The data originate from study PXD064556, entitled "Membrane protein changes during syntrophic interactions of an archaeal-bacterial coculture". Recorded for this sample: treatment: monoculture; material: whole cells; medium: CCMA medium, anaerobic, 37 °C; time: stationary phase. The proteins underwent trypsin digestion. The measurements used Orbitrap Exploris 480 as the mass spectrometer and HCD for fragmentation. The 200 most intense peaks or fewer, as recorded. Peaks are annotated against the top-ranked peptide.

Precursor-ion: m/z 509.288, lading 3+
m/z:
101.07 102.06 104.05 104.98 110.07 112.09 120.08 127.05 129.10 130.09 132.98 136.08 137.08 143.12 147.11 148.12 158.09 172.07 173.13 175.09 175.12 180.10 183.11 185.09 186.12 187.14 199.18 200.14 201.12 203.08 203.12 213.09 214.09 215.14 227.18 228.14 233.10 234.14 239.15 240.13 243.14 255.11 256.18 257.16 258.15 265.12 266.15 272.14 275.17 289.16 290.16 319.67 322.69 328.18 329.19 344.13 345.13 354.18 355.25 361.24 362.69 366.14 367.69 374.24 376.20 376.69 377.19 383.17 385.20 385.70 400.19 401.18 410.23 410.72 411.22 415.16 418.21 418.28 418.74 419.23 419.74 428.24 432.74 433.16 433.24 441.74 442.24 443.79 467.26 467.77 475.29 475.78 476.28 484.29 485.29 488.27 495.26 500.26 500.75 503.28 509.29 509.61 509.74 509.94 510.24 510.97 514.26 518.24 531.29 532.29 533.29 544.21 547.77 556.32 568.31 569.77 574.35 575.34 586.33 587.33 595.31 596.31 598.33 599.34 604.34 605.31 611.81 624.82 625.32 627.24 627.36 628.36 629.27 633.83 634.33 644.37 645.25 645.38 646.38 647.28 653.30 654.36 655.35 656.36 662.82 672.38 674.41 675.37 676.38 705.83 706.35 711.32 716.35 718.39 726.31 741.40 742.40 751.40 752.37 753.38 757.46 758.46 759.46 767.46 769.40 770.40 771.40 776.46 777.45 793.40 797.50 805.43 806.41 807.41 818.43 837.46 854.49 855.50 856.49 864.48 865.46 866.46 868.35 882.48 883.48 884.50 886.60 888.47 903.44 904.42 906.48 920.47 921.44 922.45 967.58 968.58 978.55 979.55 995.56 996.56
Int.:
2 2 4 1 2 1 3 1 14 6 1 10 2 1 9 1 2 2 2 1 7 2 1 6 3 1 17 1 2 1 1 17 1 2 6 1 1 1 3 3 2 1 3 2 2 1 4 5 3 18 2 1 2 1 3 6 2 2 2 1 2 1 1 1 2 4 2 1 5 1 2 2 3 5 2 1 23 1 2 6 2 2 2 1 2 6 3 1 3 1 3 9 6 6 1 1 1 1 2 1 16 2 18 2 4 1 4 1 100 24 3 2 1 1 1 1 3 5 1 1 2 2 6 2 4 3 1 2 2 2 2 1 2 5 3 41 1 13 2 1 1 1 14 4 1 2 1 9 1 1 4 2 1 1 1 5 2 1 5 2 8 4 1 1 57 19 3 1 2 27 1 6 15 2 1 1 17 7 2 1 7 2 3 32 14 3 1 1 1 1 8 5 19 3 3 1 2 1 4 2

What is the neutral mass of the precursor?
1524.842 Da [(m/z − 1.00728) × 3].

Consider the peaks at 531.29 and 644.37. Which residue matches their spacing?
The difference is 113.08, which corresponds to leucine or isoleucine (L/I), residue mass 113.08.

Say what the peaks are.
m/z 175.12: y1
m/z 289.16: y2
m/z 418.21: y3
m/z 531.29: y4
m/z 266.15: y4++
m/z 644.37: y5
m/z 322.69: y5++
m/z 757.46: y6
m/z 256.18: b2
m/z 355.25: b3
m/z 484.29: b4
m/z 598.33: b5
m/z 655.35: b6
m/z 328.18: b6++
m/z 769.40: b7
m/z 385.20: b7++
m/z 882.48: b8
m/z 441.74: b8++
m/z 995.56: b9
m/z 158.09: y1-NH3
m/z 272.14: y2-NH3
m/z 400.19: y3-H2O
m/z 401.18: y3-NH3
m/z 514.26: y4-NH3
m/z 239.15: b2-NH3
m/z 120.08: b2-NH3++
m/z 467.26: b4-NH3
m/z 319.67: b6-NH3++
m/z 752.37: b7-NH3
m/z 376.20: b7-H2O++
m/z 376.69: b7-NH3++
m/z 864.48: b8-H2O
m/z 865.46: b8-NH3
m/z 432.74: b8-H2O++
m/z 978.55: b9-NH3
m/z 627.36: a6
m/z 741.40: a7
m/z 854.49: a8
m/z 967.58: a9
m/z 503.28: prec-H2O+++
m/z 509.29: prec+++
m/z 172.07: int. NG
m/z 199.18: int. LI-CO
m/z 200.14: int. NL-CO
m/z 215.14: int. IE-CO
m/z 227.18: int. LI
m/z 228.14: int. NL
m/z 243.14: int. IE
m/z 415.16: int. ENGN
m/z 102.06: Imm-E
m/z 112.09: Imm-R-NH3
m/z 290.16: y2 iso1
m/z 377.19: b7-NH3++ iso1
m/z 385.70: b7++ iso1
m/z 442.24: b8++ iso1
m/z 485.29: b4 iso1
m/z 532.29: y4 iso1
m/z 533.29: y4 iso2
m/z 599.34: b5 iso1
m/z 645.38: y5 iso1
m/z 646.38: y5 iso2
m/z 656.36: b6 iso1
m/z 742.40: a7 iso1
m/z 753.38: b7-NH3 iso1
m/z 758.46: y6 iso1
m/z 759.46: y6 iso2
m/z 770.40: b7 iso1
m/z 771.40: b7 iso2
m/z 855.50: a8 iso1
m/z 866.46: b8-NH3 iso1
m/z 883.48: b8 iso1
m/z 968.58: a9 iso1
m/z 979.55: b9-NH3 iso1
m/z 996.56: b9 iso1

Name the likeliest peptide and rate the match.
VRVENGNLIIENR - confident, 99%

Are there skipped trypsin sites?
Missed sites: 1, after R2.

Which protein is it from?
4Fe-4S ferredoxin-type domain-containing protein (ehaQ, Q6LX88, Methanococcus maripaludis), residues 89 to 101.

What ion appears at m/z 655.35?
The annotation at m/z 655.35 is b6, which stands for the first 6 residues (VRVENG), charge 1+.